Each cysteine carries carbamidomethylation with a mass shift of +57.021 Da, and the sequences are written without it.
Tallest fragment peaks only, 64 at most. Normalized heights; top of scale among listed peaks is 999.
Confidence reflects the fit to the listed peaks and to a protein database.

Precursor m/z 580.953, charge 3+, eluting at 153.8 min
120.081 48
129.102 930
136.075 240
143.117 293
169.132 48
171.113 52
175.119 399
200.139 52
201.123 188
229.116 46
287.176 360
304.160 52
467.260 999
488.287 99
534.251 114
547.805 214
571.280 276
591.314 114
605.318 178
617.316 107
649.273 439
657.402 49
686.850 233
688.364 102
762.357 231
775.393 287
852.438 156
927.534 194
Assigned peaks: 136.08 imm Y, 175.12 y1, 304.16 y2, 534.25 y4, 591.31 b5, 649.27 y5, 762.36 y6
Suggested sequence: KYDAIVASMIDTEER
Probability correct: 0.90
Mods: none | Chemical formula: C74H121N19O27S | Calculated monoisotopic mass: 1739.8400 Da | Intensity explained: 24% | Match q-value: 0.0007 | Source protein: Amino acid ABC transporter, periplasmic binding protein (PP_3593, Q88GX4) | Organism: Pseudomonas putida | Residues the ladder does not order: K1-I5, V6-M9, T12-E13

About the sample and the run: The analysed material came from Pseudomonas putida KT2440. Experimental condition: strain: PaW85 (KT2440 isogenic); material: whole cells; genotype: truA deletion; medium: M9 glucose + casamino acids; time: mid-log phase. The proteins underwent trypsin digestion. Instrument of acquisition: LTQ Orbitrap XL.